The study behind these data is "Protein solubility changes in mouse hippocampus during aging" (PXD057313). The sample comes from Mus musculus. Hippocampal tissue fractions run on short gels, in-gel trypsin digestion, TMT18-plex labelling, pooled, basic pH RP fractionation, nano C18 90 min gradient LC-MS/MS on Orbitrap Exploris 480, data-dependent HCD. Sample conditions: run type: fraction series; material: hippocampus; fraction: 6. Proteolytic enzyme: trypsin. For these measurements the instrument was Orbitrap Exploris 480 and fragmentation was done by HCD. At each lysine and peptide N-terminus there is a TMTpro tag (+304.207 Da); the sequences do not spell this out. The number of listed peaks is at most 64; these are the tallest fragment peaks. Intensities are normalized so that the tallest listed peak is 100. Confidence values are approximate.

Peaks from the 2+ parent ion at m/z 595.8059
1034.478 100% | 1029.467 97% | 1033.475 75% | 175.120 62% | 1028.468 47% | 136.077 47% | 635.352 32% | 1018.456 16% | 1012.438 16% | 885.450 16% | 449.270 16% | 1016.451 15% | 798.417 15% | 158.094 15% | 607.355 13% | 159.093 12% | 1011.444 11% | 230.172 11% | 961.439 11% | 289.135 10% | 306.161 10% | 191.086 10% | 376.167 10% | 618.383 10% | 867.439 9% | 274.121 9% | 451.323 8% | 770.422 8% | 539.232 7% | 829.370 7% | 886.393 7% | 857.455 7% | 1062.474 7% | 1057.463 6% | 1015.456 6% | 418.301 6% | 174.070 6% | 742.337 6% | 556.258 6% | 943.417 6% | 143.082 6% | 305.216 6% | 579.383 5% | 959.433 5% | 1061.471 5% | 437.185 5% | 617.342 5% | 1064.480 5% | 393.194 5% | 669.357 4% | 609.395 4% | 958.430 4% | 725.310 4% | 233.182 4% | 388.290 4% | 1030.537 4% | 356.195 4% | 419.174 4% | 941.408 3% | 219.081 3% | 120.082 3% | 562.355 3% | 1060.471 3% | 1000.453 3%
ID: GSWYSMR, 99%
Mods: only the fixed ones
Chemical formula: C47[13C]7H80N12[15N]2O14S
Precursor mass error: +8.2 ppm
Backbone bonds with an ion: 6 of 6
From protein: Fibrinogen beta chain (Fgb, Q8K0E8)
Position in protein: 462-468
Organism: Mus musculus
Neutral mass: 1189.597 Da
Order not shown by the fragments: none
Explained peaks:
y1 175.120
Imm-Y 136.077
b3 635.352
b5 885.450
b2 449.270
b4 798.417
y1-NH3 158.094
a3 607.355
Imm-W 159.093
y2-NH3 289.135
y2 306.161
y3-NH3 376.167
b5-H2O 867.439
a4 770.422
y4-NH3 539.232
y6 829.370
a5 857.455
y5 742.337
y4 556.258
whole tag 305.216
internal SWY 437.185
b3-H2O 617.342
y3 393.194
y5-NH3 725.310
internal SWY-H2O 419.174